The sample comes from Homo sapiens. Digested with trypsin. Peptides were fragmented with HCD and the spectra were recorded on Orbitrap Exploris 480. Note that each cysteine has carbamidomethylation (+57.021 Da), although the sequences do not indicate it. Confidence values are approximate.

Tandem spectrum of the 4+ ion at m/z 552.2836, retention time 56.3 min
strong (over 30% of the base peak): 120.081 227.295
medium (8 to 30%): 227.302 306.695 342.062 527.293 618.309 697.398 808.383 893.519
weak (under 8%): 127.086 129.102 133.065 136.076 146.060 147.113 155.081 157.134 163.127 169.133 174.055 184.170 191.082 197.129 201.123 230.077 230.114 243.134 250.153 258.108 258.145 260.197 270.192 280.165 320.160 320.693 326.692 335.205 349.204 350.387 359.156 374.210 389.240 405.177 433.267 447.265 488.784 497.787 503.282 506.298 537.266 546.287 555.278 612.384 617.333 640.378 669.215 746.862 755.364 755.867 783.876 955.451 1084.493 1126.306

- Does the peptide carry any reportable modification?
  Yes, it bears oxidation to kynurenine on W13.

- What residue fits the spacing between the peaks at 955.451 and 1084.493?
  The difference is 129.042, which corresponds to glutamate (E), residue mass 129.043.

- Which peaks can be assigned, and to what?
  120.081  immonium F
127.086  b2-NH3²⁺
129.102  y1-H2O
147.113  y1
155.081  int. GP
169.133  int. PV-CO
197.129  int. PV
201.123  int. VT
230.077  int. DN
230.114  int. TQ
243.134  int. LE
258.108  int. EQ
258.145  y2-H2O
270.192  b2
320.693  b5²⁺
349.204  b6²⁺
359.156  int. TQE
389.240  y3
405.177  int. QEF
447.265  b8²⁺
488.784  b9-H2O²⁺
497.787  b9²⁺
503.282  y4
527.293  b4
555.278  int. PVTQE
612.384  a5
617.333  b11-H2O²⁺
618.309  y5
640.378  b5
697.398  b6
755.364  y12²⁺
755.867  y12²⁺ 13C
783.876  y13²⁺
808.383  y6
893.519  b8
955.451  y7
1084.493  y8

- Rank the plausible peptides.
  1. LREQLGPVTQEFW(kyn)DNLEK | 0.90